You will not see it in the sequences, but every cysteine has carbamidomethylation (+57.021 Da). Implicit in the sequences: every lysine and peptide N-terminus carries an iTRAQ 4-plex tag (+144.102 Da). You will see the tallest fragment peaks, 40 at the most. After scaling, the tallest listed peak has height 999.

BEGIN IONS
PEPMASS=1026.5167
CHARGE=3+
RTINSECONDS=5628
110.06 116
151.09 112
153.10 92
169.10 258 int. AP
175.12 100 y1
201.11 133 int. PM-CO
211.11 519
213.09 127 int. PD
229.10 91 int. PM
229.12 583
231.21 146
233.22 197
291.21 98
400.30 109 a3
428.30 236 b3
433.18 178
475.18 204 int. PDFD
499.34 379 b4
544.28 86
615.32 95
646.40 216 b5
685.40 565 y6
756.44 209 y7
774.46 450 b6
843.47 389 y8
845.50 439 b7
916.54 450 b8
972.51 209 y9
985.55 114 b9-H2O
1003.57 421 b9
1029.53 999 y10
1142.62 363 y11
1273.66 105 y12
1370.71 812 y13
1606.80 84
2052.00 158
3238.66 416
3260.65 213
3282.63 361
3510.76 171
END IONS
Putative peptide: LGIAFQAASPDFDETPMLGESAPQTALR, 99%
Modifications: only the fixed ones; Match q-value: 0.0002; Source protein: 7-methyl-GTP pyrophosphatase (NGO_2175, Q5F4W9); Organism: Neisseria gonorrhoeae; Order not fixed by the main ion series: L1-I3, P10-T15, P23-L27

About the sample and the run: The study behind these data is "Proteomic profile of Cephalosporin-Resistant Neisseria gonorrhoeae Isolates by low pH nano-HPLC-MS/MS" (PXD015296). The biological material was derived from Neisseria gonorrhoeae. Experimental condition: material: cells; medium: GC agar; time: 20 h growth; extract: whole-cell lysate, tryptic peptides; itraq channels: reference strain ATCC 49226 (114) and three cephalosporin-resistant clinical isolates (115, 116, 117). The enzyme used for digestion was trypsin. Acquisition instrument: Q Exactive.